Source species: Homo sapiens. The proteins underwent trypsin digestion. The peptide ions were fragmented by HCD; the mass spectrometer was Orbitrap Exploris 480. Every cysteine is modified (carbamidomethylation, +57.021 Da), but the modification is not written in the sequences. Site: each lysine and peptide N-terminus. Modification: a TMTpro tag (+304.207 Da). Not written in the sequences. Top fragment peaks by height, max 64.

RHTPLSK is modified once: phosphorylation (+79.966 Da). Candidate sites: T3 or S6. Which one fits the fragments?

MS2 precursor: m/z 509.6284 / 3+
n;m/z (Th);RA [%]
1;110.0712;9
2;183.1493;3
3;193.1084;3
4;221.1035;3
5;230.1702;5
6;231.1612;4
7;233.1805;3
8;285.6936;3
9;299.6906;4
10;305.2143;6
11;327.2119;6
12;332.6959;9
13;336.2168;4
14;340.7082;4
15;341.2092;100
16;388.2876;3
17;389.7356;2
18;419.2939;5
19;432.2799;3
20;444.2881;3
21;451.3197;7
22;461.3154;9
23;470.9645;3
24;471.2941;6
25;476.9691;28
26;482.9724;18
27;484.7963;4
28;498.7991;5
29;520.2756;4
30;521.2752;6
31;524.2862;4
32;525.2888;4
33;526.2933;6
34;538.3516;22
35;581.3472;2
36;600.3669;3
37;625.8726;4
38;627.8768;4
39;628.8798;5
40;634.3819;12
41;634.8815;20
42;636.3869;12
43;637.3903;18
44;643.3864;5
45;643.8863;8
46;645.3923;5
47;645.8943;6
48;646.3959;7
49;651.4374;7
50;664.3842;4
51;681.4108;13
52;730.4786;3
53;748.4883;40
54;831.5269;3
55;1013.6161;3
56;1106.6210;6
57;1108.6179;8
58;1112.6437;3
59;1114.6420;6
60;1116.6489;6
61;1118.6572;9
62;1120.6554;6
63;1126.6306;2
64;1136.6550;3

y2 at 538.3516, y3 at 651.4374 and y4 at 748.4883: consistent with T3, not with S6. The modification is on T3: RHT(ph)PLSK.

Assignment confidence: 0.99
Fragment assignments: 110.0712 -> immonium H; 231.1612 -> b1 2+; 299.6906 -> b2 2+; 305.2143 -> tag ion; 341.2092 -> b3-H3PO4 2+; 389.7356 -> b4-H3PO4 2+; 451.3197 -> y1; 461.3154 -> b1; 476.9691 -> prec-H3PO4 3+; 484.7963 -> y6-H3PO4 2+; 538.3516 -> y2; 581.3472 -> b2-NH3; 651.4374 -> y3; 681.4108 -> b3-H3PO4; 730.4786 -> y4-H2O; 748.4883 -> y4; 831.5269 -> y5-H3PO4